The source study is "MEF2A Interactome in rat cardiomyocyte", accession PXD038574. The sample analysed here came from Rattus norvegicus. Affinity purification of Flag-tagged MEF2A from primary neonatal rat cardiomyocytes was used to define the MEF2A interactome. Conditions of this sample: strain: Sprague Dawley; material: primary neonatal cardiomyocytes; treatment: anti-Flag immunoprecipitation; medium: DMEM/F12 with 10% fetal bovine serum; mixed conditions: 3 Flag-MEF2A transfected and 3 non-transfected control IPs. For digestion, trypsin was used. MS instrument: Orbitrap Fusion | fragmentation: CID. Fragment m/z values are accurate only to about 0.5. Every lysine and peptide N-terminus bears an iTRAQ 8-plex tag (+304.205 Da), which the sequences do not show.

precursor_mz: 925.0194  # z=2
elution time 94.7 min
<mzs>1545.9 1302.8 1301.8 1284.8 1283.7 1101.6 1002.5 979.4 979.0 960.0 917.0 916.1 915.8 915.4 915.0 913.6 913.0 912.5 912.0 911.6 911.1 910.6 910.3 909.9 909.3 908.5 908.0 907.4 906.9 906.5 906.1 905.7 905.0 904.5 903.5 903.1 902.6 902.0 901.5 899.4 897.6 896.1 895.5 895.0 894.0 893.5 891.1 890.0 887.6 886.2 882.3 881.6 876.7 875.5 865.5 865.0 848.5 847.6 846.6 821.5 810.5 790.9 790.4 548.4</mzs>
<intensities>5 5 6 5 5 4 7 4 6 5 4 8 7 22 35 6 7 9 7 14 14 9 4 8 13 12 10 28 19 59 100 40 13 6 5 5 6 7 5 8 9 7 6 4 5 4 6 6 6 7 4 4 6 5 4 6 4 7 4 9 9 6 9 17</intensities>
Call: AEGPEVDVSLPK
Reliability: highly likely, 90%
Mods: only the fixed ones
Elemental formula: C68[13C]14H137N19[15N]2O26
Precursor error: -11.4 ppm
Share of listed intensity explained: 9%
Cleavages seen: 4 of 11
Measured neutral mass: 1848.024 Da
Peak assignments: 548.4 (y2) | 847.6 (y5) | 848.5 (y5 M+1) | 887.6 (b6) | 1002.5 (b7) | 1101.6 (b8) | 1283.7 (b10-H2O) | 1301.8 (b10) | 1302.8 (b10 M+1)